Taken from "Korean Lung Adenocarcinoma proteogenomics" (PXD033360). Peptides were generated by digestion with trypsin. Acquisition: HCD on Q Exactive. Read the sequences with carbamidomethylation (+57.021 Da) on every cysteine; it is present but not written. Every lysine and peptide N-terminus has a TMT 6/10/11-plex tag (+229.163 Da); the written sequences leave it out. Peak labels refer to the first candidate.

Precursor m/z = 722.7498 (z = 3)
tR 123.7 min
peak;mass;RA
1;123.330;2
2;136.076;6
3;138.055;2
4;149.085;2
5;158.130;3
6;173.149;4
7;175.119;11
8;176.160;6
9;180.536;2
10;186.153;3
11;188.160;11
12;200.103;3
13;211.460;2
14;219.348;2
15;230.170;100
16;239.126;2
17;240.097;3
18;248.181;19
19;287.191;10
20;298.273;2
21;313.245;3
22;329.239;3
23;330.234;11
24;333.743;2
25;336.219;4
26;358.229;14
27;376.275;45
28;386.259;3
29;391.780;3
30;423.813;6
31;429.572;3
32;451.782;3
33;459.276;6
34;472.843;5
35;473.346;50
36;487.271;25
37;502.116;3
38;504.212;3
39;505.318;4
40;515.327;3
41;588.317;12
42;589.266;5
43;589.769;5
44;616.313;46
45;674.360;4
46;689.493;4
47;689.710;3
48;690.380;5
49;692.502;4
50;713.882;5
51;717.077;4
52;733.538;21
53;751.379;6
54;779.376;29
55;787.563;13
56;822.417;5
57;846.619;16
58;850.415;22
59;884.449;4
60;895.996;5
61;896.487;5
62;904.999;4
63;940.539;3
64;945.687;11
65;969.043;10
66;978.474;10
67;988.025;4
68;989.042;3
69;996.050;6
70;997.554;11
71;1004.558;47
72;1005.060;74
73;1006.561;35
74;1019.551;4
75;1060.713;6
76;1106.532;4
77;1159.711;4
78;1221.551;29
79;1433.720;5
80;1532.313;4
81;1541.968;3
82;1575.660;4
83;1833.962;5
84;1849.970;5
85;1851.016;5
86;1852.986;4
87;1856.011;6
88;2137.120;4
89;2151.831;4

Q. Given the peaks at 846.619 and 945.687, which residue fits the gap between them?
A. The gap comes to 99.068. The residue that fits is valine (V), residue mass 99.068.

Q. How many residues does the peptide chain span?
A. 13 residues in total.

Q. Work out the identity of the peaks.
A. 136.08 [imm(Y)], 200.10 [internal-AQ], 230.17 [intact tag], 287.19 [b1+], 330.23 [a2+], 358.23 [b2+], 376.28 [y1+], 423.81 [y3++], 459.28 [a3+], 473.35 [y4++], 487.27 [b3+], 588.32 [a4+], 616.31 [b4+], 717.08 [precursor-NH3+++], 733.54 [y2+], 751.38 [a5+], 779.38 [b5+], 822.42 [a6+], 846.62 [y3+], 850.42 [b6+], 896.00 [b12++], 945.69 [y4+], 978.47 [b7+], 1060.71 [y5+], 1106.53 [b8+], 1221.55 [b9+], 1433.72 [b11+]

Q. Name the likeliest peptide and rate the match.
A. GAEEYAQQDVLKK (confidence 0.99)

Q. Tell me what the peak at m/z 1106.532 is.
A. m/z 1106.532 = b8+; the first 8 residues (GAEEYAQQ), charge 1+.

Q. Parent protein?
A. 2',3'-cyclic-nucleotide 3'-phosphodiesterase (CNP, P09543), residues 264 to 276.